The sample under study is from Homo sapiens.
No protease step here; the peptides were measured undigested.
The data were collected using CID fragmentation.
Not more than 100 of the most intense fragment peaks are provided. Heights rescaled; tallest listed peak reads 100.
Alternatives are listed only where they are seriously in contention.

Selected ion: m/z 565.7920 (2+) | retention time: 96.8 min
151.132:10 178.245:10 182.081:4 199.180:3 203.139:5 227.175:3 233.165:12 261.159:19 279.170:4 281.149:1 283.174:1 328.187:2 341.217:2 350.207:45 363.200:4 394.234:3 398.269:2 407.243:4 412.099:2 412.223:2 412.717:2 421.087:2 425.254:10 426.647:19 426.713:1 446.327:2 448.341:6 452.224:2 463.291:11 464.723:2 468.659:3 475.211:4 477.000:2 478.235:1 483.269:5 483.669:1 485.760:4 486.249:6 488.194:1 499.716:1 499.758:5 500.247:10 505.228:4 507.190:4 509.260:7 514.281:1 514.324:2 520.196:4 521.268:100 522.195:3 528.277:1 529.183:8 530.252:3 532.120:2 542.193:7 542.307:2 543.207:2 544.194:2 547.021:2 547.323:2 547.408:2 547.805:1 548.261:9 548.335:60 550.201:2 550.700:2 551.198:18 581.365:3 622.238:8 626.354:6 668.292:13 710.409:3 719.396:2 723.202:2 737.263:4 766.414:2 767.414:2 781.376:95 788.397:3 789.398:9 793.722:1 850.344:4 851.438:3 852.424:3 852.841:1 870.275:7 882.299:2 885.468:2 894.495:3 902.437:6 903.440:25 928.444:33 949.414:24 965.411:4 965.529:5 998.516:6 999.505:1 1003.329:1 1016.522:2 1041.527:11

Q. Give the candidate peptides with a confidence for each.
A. FLDEYIFLA, probability 99%

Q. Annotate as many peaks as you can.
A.
- 781.376: b6
- 350.207: y3
- 928.444: b7
- 261.159: b2
- 668.292: b5
- 233.165: a2
- 463.291: y4
- 1041.527: b8
- 626.354: y5
- 203.139: y2
- 505.228: b4

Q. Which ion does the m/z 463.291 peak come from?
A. You are looking at y4 at m/z 463.291, which corresponds to the last 4 residues (IFLA), charge 1+.

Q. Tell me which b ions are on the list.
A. b2, b4, b5, b6, b7 and b8.